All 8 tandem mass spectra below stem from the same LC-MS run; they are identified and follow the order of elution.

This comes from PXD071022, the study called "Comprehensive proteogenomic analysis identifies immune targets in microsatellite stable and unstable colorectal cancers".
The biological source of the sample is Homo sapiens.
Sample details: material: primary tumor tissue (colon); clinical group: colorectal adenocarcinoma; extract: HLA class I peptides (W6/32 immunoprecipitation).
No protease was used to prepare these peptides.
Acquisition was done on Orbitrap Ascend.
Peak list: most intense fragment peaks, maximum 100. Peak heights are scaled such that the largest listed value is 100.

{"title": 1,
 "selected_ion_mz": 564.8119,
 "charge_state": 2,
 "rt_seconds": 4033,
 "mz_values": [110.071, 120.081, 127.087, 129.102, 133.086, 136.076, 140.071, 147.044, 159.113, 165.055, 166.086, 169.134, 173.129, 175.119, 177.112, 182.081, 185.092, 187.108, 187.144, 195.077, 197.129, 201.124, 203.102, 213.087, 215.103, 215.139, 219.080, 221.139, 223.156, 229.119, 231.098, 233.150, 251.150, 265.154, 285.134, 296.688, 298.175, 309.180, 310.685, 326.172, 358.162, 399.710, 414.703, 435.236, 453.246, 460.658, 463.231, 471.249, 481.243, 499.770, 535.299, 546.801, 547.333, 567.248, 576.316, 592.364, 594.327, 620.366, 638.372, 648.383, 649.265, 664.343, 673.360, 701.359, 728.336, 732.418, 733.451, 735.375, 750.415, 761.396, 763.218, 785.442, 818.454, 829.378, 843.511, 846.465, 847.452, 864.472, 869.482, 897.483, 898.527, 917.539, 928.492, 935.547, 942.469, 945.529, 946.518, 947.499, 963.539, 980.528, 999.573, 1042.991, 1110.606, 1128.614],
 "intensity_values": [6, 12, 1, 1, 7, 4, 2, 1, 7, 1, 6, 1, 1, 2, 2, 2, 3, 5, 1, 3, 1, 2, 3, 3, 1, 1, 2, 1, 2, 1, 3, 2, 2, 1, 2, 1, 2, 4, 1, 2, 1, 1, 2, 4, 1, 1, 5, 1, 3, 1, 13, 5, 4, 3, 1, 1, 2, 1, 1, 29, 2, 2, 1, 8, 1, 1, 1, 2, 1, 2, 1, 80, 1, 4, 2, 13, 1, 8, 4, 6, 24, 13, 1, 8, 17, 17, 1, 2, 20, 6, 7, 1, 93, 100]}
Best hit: ETIHIRGGVF
Certainty: 0.99
Could also be: nothing close
Error: +0.4 ppm; Bond coverage: 7 of 9; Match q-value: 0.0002; Order not shown by the fragments: R6-G8
What each peak is: y1 (166.086); y2 (265.154); y5 (535.299); y6 (648.383); y7 (785.442); y8 (898.527); y9 (999.573); b2 (231.098); b4 (481.243); b5 (594.327); b8 (864.472); b9 (963.539); b2-H2O (213.087); b3-H2O (326.172); b4-H2O (463.231); b5-H2O (576.316); b6-H2O (732.418); b8-H2O (846.465); b9-H2O (945.529); b9-NH3 (946.518); a2 (203.102); a4 (453.246); a9 (935.547); precursor (1128.614); internal TI-CO (187.144); internal TI-H2O (197.129); internal TI (215.139); internal IH-CO (223.156); internal IH (251.150); imm H (110.071); imm F (120.081)

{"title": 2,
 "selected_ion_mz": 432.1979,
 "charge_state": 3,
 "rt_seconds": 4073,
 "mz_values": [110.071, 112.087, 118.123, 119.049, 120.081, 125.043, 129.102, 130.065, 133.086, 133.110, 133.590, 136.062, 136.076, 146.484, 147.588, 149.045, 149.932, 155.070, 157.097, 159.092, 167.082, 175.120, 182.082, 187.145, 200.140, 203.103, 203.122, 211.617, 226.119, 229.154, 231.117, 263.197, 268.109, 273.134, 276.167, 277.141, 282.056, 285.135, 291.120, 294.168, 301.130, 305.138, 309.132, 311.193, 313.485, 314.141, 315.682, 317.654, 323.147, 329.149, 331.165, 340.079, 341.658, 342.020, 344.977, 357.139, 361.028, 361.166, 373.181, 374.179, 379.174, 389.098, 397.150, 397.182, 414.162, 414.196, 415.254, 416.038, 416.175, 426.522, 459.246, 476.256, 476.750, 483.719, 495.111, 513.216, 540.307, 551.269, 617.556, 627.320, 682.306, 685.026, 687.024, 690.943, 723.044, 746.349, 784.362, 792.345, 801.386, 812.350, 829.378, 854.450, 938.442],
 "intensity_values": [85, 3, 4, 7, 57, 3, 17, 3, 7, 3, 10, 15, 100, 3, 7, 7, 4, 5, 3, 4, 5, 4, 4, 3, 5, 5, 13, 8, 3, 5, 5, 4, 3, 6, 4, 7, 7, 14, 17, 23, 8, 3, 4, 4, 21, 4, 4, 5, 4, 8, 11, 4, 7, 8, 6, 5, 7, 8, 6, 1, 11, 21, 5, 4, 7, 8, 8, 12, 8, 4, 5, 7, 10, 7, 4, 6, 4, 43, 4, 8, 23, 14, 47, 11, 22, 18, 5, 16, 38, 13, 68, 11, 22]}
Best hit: RHQEMFHYF
Certainty: 0.99
Could also be: nothing close
Error: +0.4 ppm; Bond coverage: 6 of 8; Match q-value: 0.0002; Order not shown by the fragments: R1-H2, Y8-F9
What each peak is: y2 (329.149); b2 (294.168); b2^2 (147.588); b3^2 (211.617); b4 (551.269); b5 (682.306); b5^2 (341.658); b6 (829.378); b7^2 (483.719); b2-NH3 (277.141); b3-NH3^2 (203.103); b6-NH3 (812.350); a6 (801.386); precursor-NH3^3 (426.522); internal HY-CO (273.134); internal FH (285.135); internal HY (301.130); internal MFH (416.175); imm H (110.071); imm R-NH3 (112.087); imm F (120.081); imm Y (136.076)

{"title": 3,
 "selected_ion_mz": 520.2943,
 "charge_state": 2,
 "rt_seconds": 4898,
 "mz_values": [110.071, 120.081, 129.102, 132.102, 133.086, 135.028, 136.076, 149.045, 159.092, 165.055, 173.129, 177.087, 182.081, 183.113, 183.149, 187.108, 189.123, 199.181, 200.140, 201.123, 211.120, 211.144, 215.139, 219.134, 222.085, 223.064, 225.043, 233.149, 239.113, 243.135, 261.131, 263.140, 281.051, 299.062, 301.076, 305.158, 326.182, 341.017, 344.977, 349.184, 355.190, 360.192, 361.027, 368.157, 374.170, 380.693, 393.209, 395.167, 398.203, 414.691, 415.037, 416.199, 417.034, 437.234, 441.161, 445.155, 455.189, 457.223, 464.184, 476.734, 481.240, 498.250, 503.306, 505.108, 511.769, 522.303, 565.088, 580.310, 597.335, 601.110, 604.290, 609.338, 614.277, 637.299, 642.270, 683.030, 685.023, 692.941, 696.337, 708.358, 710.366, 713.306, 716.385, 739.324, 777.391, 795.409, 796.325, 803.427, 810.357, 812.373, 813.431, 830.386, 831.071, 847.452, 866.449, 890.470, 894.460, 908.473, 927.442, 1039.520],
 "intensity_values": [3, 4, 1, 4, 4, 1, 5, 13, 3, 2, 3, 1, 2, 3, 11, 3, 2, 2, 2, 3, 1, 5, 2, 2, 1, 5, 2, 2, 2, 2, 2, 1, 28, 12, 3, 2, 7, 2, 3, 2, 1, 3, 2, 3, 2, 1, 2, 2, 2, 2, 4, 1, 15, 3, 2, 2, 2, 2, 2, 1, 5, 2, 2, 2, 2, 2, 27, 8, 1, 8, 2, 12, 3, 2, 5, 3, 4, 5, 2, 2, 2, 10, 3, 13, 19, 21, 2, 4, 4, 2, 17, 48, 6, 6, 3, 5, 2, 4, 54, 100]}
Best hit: THELVQSLI
Certainty: 0.90
Could also be: nothing close
Error: +3.0 ppm; Bond coverage: 7 of 8; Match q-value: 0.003; Order not shown by the fragments: T1-H2
What each peak is: y1 (132.102); b2 (239.113); b3 (368.157); b4 (481.240); b5 (580.310); b6 (708.358); b7 (795.409); b7^2 (398.203); b8 (908.473); b7-H2O (777.391); b8-H2O (890.470); a2 (211.120); precursor-NH3^2 (511.769); imm H (110.071)

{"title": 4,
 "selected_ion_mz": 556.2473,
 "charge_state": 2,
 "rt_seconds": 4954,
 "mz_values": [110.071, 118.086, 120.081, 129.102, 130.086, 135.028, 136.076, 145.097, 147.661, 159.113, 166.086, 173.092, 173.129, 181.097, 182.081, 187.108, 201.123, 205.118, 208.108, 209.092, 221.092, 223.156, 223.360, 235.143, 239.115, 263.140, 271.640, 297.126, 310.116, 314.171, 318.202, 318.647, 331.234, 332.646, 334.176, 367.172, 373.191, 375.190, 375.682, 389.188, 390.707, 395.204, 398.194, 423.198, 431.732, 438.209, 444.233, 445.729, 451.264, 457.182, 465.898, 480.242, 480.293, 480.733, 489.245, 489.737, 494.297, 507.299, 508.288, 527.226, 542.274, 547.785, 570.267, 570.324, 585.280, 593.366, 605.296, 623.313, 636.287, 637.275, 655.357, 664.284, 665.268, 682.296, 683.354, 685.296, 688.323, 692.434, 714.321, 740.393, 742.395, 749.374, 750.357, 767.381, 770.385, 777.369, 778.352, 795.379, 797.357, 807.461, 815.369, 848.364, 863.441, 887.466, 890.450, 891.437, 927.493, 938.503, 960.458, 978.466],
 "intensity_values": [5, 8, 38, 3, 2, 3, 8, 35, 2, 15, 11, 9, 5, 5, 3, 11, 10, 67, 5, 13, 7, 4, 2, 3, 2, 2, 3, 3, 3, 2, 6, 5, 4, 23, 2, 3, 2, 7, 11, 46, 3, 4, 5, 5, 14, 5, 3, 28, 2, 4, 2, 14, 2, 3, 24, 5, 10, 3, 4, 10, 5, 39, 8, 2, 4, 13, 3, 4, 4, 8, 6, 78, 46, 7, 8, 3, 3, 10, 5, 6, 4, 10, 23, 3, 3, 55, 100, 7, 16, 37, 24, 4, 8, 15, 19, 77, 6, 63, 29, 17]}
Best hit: THQAFETMF
Certainty: 0.90
Could also be: nothing close
Error: -0.3 ppm; Bond coverage: 7 of 8; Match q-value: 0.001; Order not shown by the fragments: T1-H2
What each peak is: y1 (166.086); y2 (297.126); b2 (239.115); b3 (367.172); b4 (438.209); b5 (585.280); b6 (714.321); b7 (815.369); b7-H2O (797.357); imm H (110.071); imm F (120.081)
Likely also present: TAMDVVYALK, charge 2, m/z 555.80; its peaks: b2 (173.092); y3 (331.234); y4 (494.297); y5 (593.366); y6 (692.434); y7 (807.461); y8 (938.503)

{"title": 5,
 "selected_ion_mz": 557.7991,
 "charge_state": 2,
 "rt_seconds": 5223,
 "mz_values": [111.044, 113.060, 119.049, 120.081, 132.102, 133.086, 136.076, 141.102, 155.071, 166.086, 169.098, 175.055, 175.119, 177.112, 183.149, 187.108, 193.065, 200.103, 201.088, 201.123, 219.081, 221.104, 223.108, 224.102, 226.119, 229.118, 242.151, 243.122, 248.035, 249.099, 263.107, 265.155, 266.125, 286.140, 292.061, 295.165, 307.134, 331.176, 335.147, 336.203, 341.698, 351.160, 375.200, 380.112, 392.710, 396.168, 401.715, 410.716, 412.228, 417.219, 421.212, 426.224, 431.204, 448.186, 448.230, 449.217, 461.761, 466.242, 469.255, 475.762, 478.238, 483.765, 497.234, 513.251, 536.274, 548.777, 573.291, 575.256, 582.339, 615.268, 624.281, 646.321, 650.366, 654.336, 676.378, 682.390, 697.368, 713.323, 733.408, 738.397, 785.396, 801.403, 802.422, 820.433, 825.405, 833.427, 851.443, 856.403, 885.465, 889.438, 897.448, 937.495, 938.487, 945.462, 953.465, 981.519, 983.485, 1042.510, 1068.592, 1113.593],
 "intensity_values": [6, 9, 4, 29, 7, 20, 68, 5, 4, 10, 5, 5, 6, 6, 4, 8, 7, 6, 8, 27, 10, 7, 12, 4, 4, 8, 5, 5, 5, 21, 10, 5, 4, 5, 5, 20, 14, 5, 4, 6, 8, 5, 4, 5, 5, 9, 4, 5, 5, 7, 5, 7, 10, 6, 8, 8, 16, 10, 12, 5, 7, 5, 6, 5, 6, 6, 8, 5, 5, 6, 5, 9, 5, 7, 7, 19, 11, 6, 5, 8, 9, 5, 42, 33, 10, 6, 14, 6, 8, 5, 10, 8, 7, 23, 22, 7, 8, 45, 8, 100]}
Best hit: QHSLPLGSYL
Certainty: 0.99
Could also be: nothing close
Error: +1.6 ppm; Bond coverage: 6 of 9; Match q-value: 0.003; Order not shown by the fragments: Q1-H2, S3-L4, P5-L6
What each peak is: y1 (132.102); y2 (295.165); b2 (266.125); b4 (466.242); b6 (676.378); b7 (733.408); b8 (820.433); b8^2 (410.716); b9 (983.485); y4-H2O (421.212); b2-NH3 (249.099); b3-H2O (335.147); b4-H2O (448.230); b4-NH3 (449.217); b8-H2O (802.422); b8-H2O^2 (401.715); imm Y (136.076)

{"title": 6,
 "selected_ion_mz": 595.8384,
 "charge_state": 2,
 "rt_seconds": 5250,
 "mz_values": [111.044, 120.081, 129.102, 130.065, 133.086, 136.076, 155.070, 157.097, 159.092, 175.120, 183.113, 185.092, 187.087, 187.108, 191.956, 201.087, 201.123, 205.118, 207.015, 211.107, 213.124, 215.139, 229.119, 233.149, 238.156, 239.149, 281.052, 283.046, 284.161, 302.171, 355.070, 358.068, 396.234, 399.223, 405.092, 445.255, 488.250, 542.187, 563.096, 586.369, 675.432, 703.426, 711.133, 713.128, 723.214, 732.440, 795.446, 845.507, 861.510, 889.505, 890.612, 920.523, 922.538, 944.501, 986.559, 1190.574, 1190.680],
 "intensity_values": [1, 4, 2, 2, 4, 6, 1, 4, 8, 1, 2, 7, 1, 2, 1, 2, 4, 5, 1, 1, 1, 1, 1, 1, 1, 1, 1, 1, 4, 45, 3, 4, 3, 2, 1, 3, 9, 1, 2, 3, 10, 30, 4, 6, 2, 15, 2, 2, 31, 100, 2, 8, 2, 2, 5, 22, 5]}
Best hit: RPAAPPIWPSV
Certainty: 0.90
Could also be: nothing close
Error: +1.2 ppm; Bond coverage: 4 of 10; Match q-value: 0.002; Order not shown by the fragments: R1-A4, P5-I7, S10-V11
What each peak is: y2 (205.118); y3 (302.171); y4 (488.250); y7 (795.446); b4 (396.234); b7 (703.426); b8 (889.505); b8^2 (445.255); b9 (986.559); y2-H2O (187.108); y3-H2O (284.161); a7 (675.432); a8 (861.510); internal PS-CO (157.097); internal PS (185.092); imm W (159.092)

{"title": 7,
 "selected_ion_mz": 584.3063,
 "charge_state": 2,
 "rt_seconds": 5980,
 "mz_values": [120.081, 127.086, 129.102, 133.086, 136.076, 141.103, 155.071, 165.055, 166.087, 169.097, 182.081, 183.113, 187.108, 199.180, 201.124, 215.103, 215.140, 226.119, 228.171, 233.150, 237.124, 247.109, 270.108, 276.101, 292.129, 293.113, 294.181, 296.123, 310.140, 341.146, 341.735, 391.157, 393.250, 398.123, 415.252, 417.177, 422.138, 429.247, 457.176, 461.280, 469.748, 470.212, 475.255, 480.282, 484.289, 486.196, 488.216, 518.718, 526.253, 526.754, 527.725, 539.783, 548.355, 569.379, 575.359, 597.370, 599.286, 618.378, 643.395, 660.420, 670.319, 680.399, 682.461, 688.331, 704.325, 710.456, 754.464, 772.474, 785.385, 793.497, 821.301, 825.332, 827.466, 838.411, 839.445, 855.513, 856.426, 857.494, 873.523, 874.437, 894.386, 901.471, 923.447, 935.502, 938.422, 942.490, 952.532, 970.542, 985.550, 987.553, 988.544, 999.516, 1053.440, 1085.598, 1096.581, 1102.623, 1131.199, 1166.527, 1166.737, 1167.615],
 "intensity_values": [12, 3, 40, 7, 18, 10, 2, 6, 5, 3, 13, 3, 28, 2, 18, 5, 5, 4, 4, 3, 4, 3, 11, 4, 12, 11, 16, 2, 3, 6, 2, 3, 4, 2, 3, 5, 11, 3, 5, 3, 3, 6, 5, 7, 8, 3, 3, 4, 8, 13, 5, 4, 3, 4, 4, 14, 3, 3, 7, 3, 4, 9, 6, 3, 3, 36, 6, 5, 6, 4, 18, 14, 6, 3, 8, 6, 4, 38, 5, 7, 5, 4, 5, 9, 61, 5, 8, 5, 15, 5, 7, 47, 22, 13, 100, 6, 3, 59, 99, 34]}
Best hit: APGDFSLSVKF
Certainty: 0.99
Could also be: nothing close
Error: +0.7 ppm; Bond coverage: 8 of 10; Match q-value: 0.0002; Order not shown by the fragments: A1-P2, S6-L7
What each peak is: y1 (166.087); y2 (294.181); y3 (393.250); y4 (480.282); y6 (680.399); y7 (827.466); y8 (942.490); y9 (999.516); b2 (169.097); b3 (226.119); b4 (341.146); b5 (488.216); b7 (688.331); b9 (874.437); y5-H2O (575.359); y10-H2O^2 (539.783); b7-H2O (670.319); b9-H2O (856.426); a2 (141.103); internal PGD (270.108); internal PGDF (417.177); imm F (120.081)
Likely also present: DVIRLIM[Oxidation]QY, charge 2, m/z 583.82; its peaks: y1 (182.081); b2 (215.103); y2 (310.140); y3 (457.176); b4 (484.289); b5 (597.370); b6 (710.456); y6 (839.445); b7 (857.494); y7 (952.532); b8 (985.550)

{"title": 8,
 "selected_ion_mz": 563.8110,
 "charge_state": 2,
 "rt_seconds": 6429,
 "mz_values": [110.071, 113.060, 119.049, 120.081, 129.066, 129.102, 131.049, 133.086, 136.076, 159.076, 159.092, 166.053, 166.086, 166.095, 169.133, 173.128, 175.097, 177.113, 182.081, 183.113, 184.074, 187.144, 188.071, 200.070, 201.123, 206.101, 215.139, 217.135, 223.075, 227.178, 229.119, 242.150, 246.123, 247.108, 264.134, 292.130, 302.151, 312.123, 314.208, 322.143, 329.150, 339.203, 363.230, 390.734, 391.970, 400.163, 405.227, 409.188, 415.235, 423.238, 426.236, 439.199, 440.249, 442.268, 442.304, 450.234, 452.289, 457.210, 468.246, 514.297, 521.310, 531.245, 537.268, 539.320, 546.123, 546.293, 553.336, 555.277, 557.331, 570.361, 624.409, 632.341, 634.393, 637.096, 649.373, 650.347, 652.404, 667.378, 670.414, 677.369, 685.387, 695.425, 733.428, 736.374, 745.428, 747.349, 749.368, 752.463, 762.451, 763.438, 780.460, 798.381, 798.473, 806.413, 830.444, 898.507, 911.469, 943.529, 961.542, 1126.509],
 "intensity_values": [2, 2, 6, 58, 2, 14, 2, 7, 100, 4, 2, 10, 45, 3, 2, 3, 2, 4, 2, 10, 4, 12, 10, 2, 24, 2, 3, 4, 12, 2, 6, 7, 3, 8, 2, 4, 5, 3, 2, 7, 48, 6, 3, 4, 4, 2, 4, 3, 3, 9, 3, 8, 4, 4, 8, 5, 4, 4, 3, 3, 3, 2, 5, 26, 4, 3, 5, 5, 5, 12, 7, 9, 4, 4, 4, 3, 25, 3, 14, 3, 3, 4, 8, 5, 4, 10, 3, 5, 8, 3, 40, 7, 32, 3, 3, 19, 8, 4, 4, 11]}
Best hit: EVKSLIQYF
Certainty: 0.98
Could also be: nothing close
Error: +0.4 ppm; Bond coverage: 5 of 8; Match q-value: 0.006; Order not shown by the fragments: E1-V2, K3-L5
What each peak is: y1 (166.086); y2 (329.150); y3 (457.210); y7 (898.507); b2 (229.119); b5 (557.331); b6 (670.414); b7 (798.473); b8 (961.542); y3-H2O (439.199); b3-H2O (339.203); b4-H2O (426.236); b5-H2O (539.320); b6-H2O (652.404); b7-H2O (780.460); b7-H2O^2 (390.734); b8-H2O (943.529); a2 (201.123); internal IQ (242.150); internal QY-CO (264.134); internal QY (292.130); internal SLI (314.208); internal SLIQ (442.268); internal KSLI (442.304); imm F (120.081); imm Y (136.076)